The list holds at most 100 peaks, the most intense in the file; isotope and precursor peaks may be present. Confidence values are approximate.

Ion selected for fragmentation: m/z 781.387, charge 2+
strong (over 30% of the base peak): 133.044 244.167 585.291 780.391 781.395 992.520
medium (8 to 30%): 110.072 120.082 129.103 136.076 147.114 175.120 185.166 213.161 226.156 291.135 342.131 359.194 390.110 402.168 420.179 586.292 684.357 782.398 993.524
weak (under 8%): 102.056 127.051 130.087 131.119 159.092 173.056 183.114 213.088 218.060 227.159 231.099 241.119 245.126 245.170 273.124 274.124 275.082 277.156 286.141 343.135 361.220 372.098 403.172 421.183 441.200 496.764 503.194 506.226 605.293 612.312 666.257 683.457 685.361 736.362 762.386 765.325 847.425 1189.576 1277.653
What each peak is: y1 147.11; y2 244.17; y3 359.19; y5 585.29; y6 684.36; y7 847.43; y11 1189.58; b2 213.16; y1-H2O 129.10; y1-NH3 130.09; y2-H2O 226.16; a2 185.17; internal-C[+57.0215]GG 275.08; internal-GDL 286.14; internal-PED 342.13; internal-C[+57.0215]GGD 390.11; internal-VPED 441.20; E immonium 102.06; C(cam) immonium 133.04; Y immonium 136.08; y2-H2O M+1 227.16; y2 M+1 245.17; internal-PED M+1 343.14; y5 M+1 586.29; y6 M+1 685.36
Proposed peptide: VLC[+57.0215]GGDLYVPEDPK
Confidence: secure
Mods: carbamidomethylation on C3
Calculated mass: 1560.7494 Da
Intensity explained: 49%
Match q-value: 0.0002

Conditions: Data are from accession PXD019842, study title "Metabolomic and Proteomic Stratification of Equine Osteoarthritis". The sample is from Equus caballus. For digestion, trypsin was used. MS used: Q Exactive.